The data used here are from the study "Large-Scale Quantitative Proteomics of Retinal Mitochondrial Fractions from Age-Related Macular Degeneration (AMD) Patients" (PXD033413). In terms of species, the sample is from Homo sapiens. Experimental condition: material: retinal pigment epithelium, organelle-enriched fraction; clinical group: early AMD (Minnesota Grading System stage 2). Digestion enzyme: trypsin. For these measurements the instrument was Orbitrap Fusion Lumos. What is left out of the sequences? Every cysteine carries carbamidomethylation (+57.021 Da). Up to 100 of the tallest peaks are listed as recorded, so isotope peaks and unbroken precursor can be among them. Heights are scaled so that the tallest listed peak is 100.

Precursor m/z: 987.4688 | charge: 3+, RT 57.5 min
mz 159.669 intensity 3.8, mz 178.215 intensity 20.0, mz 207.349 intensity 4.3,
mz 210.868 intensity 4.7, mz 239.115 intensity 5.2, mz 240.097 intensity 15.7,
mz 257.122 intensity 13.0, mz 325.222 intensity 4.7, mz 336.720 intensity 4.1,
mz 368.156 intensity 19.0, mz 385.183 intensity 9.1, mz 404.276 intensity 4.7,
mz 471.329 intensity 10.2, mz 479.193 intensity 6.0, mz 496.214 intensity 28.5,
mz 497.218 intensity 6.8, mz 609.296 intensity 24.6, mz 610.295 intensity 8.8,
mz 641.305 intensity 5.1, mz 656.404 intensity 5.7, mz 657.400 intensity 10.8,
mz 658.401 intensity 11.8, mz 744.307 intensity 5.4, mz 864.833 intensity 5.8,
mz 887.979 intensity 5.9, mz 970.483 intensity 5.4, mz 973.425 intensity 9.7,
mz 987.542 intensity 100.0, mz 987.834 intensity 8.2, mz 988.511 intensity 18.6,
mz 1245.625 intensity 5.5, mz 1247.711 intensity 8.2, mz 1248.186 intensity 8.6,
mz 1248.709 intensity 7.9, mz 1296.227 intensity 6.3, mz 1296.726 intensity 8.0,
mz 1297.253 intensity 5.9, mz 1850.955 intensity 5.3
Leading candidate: [Gln->pyro-Glu]-QQQQLLIQQQQQQQQQQTQQNHMS 0.90
Molecular formula: C120H194N42O44S
Calculated monoisotopic mass: 2959.3955 Da
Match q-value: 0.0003
Protein: Protein lin-7 homolog A (LIN7A, O14910)
Location: 210-233
Measured neutral mass: 2959.385 Da
Order taken from the database: Q1-Q2, L6-T18, Q19-S24
What each peak is: 240.10 b2, 368.16 b3, 385.18 internal QQQ, 479.19 b4-NH3, 496.21 b4, 497.22 b4 M+1, 609.30 b5, 610.30 b5 M+1, 744.31 y6